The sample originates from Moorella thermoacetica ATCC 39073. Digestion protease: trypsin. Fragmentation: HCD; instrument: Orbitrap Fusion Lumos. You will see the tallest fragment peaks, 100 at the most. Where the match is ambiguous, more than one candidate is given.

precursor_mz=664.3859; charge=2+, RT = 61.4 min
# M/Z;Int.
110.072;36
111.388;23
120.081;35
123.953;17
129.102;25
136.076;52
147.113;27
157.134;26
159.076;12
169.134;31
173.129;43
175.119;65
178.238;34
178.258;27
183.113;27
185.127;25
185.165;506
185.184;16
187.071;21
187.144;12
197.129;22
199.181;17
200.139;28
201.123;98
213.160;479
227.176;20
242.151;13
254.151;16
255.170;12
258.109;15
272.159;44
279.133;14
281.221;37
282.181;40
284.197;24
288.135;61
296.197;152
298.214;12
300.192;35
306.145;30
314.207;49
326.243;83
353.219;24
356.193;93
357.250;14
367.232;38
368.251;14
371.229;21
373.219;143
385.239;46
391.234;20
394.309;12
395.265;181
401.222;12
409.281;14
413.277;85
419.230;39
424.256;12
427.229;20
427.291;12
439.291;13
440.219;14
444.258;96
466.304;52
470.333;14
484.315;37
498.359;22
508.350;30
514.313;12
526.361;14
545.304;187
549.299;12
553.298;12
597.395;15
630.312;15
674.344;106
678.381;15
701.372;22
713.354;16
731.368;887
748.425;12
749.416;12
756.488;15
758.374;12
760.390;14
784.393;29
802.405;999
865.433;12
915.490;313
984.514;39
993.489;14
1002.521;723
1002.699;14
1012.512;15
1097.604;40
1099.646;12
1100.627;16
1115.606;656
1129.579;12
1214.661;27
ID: LVLSLAGETAPTR 0.99
Molecular formula: C58H102N16O19; Calculated mass: 1326.7507 Da; Precursor error: +4.9 ppm; Cleavages seen: 10 of 12; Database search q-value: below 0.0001; Observed mass: 1326.757 Da
Explained peaks:
802.405  y8
731.368  y7
1002.521  y10
1115.606  y11
185.165  a2
213.160  b2
915.490  y9
545.304  y5
395.265  b4-H2O
296.197  int. LSL-H2O
373.219  y3
674.344  y6
201.123  int. LS
444.258  y4
356.193  y3-NH3
413.277  b4
326.243  b3
175.119  y1
314.207  int. LSL
272.159  int. SLA
173.129  int. LS-CO
282.181  int. VLS-H2O
1097.604  y11-H2O
984.514  y10-H2O
300.192  int. VLS
508.350  b5-H2O
784.393  y8-H2O
183.113  int. LS-H2O
157.134  int. LA-CO
185.127  int. LA
187.071  int. GE
427.229  y4-NH3
254.151  int. SLA-H2O
713.354  y7-H2O
597.395  b6
258.109  int. AGE
526.361  b5
242.151  int. LAG
159.076  int. GE-CO
549.299  y11-H2O^2